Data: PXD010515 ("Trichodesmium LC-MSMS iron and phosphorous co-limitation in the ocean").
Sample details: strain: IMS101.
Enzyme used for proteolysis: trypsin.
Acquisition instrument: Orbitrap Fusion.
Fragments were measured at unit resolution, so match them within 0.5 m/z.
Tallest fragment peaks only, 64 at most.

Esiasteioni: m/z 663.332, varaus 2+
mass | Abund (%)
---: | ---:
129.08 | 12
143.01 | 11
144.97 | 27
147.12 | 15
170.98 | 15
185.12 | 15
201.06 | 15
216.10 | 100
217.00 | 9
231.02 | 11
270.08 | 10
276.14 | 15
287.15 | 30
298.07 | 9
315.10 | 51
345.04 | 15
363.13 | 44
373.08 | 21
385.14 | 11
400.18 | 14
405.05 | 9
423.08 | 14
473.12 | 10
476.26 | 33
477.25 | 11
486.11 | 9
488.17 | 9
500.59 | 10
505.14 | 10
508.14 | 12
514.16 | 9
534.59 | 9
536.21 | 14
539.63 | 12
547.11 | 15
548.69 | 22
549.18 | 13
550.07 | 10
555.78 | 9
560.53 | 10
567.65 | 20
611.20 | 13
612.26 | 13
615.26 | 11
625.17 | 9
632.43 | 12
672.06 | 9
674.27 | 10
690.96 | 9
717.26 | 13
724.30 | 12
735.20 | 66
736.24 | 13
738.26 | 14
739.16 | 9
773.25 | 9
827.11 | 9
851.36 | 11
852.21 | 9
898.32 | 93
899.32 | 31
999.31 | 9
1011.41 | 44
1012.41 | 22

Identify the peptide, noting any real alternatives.
SGAVIYGSDISEK
How sure: 99%

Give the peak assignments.
129.08 (y_1-H2O), 144.97 (b_2), 147.12 (y_1), 216.10 (b_3), 276.14 (y_2), 287.15 (a_4), 315.10 (b_4), 363.13 (y_3), 400.18 (a_5), 476.26 (y_4), 477.25 (y_4 isotope), 555.78 (y_10++), 717.26 (b_8-H2O or y_7-H2O), 735.20 (y_7), 736.24 (y_7 isotope), 898.32 (y_8), 899.32 (y_8 isotope), 1011.41 (y_9), 1012.41 (y_9 isotope)

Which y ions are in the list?
y1, y2, y3, y4, y7, y8, y9 and y10.

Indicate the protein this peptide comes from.
Magnesium protoporphyrin IX methyltransferase (Tery_4469, Q10WB8), residues 81 to 93.

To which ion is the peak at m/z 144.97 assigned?
Ion: b_2. m/z: 144.97. Corresponds to the first 2 residues (SG), charge 1+.